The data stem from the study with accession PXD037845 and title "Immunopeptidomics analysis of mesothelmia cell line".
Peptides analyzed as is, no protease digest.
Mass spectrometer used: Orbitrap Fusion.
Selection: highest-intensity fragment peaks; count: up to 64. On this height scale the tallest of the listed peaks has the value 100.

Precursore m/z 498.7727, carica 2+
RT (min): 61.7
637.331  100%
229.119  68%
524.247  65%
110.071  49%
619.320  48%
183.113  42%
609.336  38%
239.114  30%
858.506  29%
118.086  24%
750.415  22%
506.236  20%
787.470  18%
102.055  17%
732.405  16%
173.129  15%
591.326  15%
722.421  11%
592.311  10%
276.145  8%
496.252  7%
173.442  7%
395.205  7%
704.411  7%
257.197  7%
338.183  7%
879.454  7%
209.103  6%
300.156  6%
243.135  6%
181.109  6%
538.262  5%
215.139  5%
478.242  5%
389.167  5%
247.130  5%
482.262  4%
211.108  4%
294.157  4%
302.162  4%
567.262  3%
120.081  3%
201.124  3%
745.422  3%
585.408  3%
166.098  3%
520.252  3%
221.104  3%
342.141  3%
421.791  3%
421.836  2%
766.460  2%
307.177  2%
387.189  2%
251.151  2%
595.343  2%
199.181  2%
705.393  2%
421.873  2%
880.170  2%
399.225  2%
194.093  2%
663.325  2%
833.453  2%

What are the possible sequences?
HTVGELIEV
Assignment confidence: very strong, 99%
Alternative assignments: none

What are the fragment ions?
| m/z | ion |
|---|---|
| 102.06 | immonium E |
| 110.07 | immonium H |
| 118.09 | y(1) |
| 173.13 | internal-TV-CO |
| 183.11 | internal-TV-H2O |
| 201.12 | internal-TV |
| 215.14 | internal-EL-CO |
| 221.10 | b(2)-H2O |
| 229.12 | y(2)-H2O |
| 239.11 | b(2) |
| 243.14 | internal-EL |
| 247.13 | y(2) |
| 300.16 | internal-GEL |
| 338.18 | b(3) |
| 387.19 | internal-TVGE |
| 395.21 | b(4) |
| 399.23 | internal-VGEL |
| 496.25 | a(5) |
| 506.24 | b(5)-H2O |
| 524.25 | b(5) |
| 609.34 | a(6) |
| 619.32 | b(6)-H2O |
| 637.33 | b(6) |
| 722.42 | a(7) |
| 732.41 | b(7)-H2O |
| 750.42 | b(7) |
| 879.45 | b(8) |

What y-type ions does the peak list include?
y1 and y2.